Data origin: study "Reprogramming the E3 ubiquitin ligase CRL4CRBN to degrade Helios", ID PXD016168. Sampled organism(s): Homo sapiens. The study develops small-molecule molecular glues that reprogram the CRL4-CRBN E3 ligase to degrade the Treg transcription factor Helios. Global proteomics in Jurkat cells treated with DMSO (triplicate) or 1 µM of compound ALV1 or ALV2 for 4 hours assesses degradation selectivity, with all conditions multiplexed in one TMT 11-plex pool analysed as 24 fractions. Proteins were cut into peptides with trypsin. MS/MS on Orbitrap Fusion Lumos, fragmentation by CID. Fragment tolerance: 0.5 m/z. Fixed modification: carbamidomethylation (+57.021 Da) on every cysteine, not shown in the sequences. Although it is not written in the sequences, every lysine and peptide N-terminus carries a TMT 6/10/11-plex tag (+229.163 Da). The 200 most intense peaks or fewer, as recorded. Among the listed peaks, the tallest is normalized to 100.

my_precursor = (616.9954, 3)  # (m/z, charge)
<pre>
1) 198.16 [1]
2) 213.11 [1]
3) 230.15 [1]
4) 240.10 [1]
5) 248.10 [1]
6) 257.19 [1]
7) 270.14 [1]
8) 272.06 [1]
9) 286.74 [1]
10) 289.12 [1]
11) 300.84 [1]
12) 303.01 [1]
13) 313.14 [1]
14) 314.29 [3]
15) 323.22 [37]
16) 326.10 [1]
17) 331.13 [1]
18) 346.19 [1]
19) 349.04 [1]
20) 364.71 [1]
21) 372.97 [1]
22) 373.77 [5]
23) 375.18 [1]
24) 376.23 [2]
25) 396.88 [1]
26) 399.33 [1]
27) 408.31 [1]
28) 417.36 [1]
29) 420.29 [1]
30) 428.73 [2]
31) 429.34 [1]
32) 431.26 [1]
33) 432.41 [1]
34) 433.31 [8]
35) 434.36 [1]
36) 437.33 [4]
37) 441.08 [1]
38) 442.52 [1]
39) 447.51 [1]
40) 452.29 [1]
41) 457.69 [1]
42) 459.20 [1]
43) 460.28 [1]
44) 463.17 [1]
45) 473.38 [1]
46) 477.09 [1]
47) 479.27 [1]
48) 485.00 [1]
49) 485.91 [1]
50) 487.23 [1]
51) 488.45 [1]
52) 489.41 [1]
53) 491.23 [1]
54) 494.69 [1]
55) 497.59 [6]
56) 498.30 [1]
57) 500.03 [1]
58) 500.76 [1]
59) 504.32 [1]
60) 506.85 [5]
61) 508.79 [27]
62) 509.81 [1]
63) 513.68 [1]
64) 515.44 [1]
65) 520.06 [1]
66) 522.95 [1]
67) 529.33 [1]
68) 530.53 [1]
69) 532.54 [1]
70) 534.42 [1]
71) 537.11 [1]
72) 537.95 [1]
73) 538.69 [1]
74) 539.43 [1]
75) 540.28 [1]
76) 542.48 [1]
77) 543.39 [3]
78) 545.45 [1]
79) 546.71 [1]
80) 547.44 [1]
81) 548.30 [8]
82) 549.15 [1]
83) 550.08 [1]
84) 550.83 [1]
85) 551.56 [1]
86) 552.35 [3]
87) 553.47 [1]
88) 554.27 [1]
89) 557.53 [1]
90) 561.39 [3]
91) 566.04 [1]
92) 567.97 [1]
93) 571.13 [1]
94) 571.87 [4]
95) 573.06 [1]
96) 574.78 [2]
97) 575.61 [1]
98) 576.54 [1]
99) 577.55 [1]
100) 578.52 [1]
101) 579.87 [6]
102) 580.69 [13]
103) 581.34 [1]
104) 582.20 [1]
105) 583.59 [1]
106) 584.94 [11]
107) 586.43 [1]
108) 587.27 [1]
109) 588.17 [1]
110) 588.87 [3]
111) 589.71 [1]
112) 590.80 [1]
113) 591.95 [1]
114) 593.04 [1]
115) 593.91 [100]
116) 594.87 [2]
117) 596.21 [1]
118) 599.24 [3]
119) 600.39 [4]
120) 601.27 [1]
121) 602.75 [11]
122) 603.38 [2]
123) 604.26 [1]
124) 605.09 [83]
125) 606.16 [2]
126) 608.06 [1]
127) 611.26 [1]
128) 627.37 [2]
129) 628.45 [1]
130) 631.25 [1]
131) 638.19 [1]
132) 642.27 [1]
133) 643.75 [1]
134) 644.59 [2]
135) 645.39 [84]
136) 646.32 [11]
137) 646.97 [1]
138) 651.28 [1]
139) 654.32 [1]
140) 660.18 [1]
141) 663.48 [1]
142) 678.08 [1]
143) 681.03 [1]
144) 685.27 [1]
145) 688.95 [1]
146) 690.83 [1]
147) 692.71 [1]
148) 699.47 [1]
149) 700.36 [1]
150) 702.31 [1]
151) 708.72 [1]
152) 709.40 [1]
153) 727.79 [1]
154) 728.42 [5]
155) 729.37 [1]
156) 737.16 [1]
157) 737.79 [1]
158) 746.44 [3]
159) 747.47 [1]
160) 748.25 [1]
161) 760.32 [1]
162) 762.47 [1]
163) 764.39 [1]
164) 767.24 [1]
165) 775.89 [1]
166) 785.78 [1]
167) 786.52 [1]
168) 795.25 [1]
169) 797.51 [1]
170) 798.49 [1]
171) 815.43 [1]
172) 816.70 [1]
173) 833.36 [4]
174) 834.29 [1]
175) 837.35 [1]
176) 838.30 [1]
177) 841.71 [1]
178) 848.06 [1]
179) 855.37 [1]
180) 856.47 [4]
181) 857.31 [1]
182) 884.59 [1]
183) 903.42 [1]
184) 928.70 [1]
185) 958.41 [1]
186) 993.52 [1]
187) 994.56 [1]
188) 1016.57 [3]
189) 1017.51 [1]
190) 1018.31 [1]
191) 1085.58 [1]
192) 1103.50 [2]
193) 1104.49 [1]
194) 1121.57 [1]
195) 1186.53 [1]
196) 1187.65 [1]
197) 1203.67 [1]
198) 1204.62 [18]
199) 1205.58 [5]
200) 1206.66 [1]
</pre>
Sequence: AWLQQCSTPDGK - firm
Modified residues: only the fixed ones | Molecular formula: C75[13C]8H131N19[15N]2O24S | Theoretical neutral mass: 1847.9606 Da | Precursor mass error: +2.1 ppm | Intensity explained: 60% | Bonds covered: 9 of 11 | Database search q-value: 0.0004 | From protein: Ubiquitin-associated and SH3 domain-containing protein A (UBASH3A, P57075) | Location: 414-425 | Species: Homo sapiens
Identified fragments:
- 323.22: y(4)++
- 373.77: y(5)++
- 376.23: y(1)
- 433.31: y(2)
- 434.36: y(2) isotope
- 508.79: b(6)++
- 543.39: b(7)-H2O++
- 548.30: y(3)
- 549.15: y(3) isotope
- 561.39: y(8)++
- 593.91: b(8)-H2O++
- 600.39: b(3)
- 601.27: b(3) isotope
- 602.75: b(8)++
- 627.37: y(4)-H2O
- 628.45: y(4)-H2O isotope
- 645.39: y(4)
- 646.32: y(4) isotope
- 746.44: y(5)
- 747.47: y(5) isotope
- 833.36: y(6)
- 834.29: y(6) isotope
- 856.47: b(5)
- 857.31: b(5) isotope
- 1016.57: b(6)
- 1017.51: b(6) isotope
- 1204.62: b(8)
- 1205.58: b(8) isotope